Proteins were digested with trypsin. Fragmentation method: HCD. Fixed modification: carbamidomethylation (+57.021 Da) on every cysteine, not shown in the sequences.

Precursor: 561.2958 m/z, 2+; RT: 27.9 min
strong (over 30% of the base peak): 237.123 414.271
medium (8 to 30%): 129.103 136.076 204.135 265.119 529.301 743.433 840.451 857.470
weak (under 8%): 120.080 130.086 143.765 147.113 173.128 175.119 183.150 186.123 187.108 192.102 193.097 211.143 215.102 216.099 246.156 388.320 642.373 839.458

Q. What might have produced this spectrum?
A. TYNTIDPLGK (firm)

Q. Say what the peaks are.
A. 129.10: y1-H2O; 130.09: y1-NH3; 136.08: Y immonium; 147.11: y1; 183.15: internal-PL-CO; 186.12: y2-H2O; 187.11: y2-NH3; 204.14: y2; 211.14: internal-PL; 216.10: internal-NT; 237.12: a2; 265.12: b2; 414.27: y4; 529.30: y5; 743.43: y7; 839.46: y8-H2O; 840.45: y8-NH3; 857.47: y8

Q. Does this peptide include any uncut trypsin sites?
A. Zero missed sites.

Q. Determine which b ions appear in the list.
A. b2.

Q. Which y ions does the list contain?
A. y1, y2, y4, y5, y7 and y8.

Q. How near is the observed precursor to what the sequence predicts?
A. The computed m/z is 561.2955; the error is therefore +0.5 ppm.